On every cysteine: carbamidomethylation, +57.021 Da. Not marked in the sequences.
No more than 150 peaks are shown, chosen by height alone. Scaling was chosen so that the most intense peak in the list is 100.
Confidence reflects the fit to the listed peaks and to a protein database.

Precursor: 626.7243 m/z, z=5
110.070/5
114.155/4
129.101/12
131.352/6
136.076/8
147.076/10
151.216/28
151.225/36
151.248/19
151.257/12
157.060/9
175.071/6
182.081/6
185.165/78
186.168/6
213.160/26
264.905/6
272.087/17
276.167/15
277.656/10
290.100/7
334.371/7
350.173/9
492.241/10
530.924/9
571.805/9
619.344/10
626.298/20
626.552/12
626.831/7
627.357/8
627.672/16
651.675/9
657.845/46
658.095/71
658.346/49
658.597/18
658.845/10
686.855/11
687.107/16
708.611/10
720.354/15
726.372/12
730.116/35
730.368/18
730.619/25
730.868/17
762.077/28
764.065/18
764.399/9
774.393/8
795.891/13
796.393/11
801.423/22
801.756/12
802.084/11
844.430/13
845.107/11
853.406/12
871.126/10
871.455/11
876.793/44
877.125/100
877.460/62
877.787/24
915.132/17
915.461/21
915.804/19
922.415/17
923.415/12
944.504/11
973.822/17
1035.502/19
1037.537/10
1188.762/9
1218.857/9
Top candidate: LVSSDPEINTKKINPENSKLSDLDSETR
How sure: fairly confident
Could also be: none close
PTMs: none
Formula: C131H221N37O51
Monoisotopic mass: 3128.5837 Da
Mass error: +0.4 ppm
Matched intensity: 44%
Backbone bonds with an ion: 12 of 27
Measured neutral mass: 3128.585 Da
Order not shown by the fragments: L1-V2, I8-T10, K11-N14, P15-K19, S21-D22, L23-D24, S25-E26, T27-R28
Peak annotations:
ion	m/z
a2	185.165
a2 iso1	186.168
b2	213.160
int(SSD-H2O)	272.087
y2	276.167
int(SSD)	290.100
y4	492.241
y14 3+	530.924
y6	720.354
y14 2+	795.891
y14 2+ iso1	796.393
y21 3+	801.423
y21 3+ iso1	801.756
y21 3+ iso2	802.084
y22 3+	844.430
y23 3+	876.793
y23 3+ iso1	877.125
y23 3+ iso2	877.460
y23 3+ iso3	877.787
y24 3+	915.132
y24 3+ iso1	915.461
y24 3+ iso2	915.804
y8	922.415
y8 iso1	923.415
y9	1035.502
y18 2+	1037.537

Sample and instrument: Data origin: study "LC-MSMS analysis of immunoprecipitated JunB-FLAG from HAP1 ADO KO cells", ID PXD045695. The biological source of the sample is Homo sapiens. The study asks whether N-terminal cysteine proteins are acetylated by NatA or oxidised by the oxygen-sensing enzyme ADO. Here, FLAG-tagged JunB was immunoprecipitated from ADO knockout HAP1 cells treated with control siRNA or siRNA against NAA10 or NAA20, with two biological replicates each. The JunB N-terminal acetylation status was then determined by LC-MS/MS. The protease here was trypsin. The spectra come from Orbitrap Eclipse, and fragmentation was by HCD.